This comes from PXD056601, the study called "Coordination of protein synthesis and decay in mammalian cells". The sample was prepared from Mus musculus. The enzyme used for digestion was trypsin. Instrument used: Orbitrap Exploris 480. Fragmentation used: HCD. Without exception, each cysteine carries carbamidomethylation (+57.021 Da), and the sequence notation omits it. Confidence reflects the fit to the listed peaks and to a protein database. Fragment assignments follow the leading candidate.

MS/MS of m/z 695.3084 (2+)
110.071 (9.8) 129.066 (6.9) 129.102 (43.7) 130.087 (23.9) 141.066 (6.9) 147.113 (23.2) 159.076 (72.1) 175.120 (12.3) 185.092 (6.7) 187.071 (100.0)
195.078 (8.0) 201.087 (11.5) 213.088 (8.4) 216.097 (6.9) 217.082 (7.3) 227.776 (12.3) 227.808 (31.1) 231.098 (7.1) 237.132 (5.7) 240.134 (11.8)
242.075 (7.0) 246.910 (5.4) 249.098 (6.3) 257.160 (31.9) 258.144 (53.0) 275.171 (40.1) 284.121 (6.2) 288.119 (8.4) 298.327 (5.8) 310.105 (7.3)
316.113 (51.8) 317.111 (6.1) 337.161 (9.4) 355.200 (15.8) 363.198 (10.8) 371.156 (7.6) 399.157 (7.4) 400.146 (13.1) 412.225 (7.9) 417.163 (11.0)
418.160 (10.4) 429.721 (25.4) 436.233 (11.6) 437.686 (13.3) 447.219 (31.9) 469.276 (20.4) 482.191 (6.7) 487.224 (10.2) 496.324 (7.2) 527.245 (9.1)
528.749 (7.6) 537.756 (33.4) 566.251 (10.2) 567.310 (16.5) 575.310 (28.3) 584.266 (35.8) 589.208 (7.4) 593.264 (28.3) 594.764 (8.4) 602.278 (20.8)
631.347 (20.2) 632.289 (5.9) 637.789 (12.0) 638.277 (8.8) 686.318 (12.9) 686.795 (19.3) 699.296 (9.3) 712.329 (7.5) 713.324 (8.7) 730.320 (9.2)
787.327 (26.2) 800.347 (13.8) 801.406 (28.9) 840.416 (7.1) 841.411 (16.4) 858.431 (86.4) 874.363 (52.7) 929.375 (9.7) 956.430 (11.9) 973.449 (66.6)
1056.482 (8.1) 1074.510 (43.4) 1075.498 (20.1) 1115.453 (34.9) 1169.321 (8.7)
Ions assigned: y1 at 147.113 | y2 at 275.171 | y4 at 447.219 | y5 at 575.310 | y7 at 801.406 | y8 at 858.431 | y8++ at 429.721 | y9 at 973.449 | y9++ at 487.224 | y10 at 1074.510 | y10++ at 537.756 | y11++ at 602.278 | y12++ at 637.789 | b2 at 187.071 | b3 at 316.113 | b4 at 417.163 | b6 at 589.208 | b11 at 1115.453 | y1-H2O at 129.102 | y1-NH3 at 130.087 | y2-H2O at 257.160 | y2-NH3 at 258.144 | y8-H2O at 840.416 | y8-NH3 at 841.411 | y9-NH3 at 956.430 | y10-H2O at 1056.482 | y10-H2O++ at 528.749 | y11-H2O++ at 593.264 | b4-H2O at 399.157 | a2 at 159.076 | a3 at 288.119 | p-NH3++ at 686.795 | internal-AE at 201.087 | internal-ET-H2O at 213.088 | internal-TD at 217.082 | internal-ET at 231.098 | internal-GPE at 284.121 | internal-PEK at 355.200 | internal-TDGP at 371.156 | internal-PEKGD at 527.245
Best match: DAETDGPEKGDQK - 0.99
PTMs: none | Monoisotopic mass: 1388.6056 Da | Backbone bonds with an ion: 10 of 12 | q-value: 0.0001 | Protein match: Pumilio homolog 2 (Pum2, Q80U58) | Location: 120-132 | Taxon: Mus musculus | Neutral mass: 1388.602 Da | Order not shown by the fragments: P7-E8, G10-D11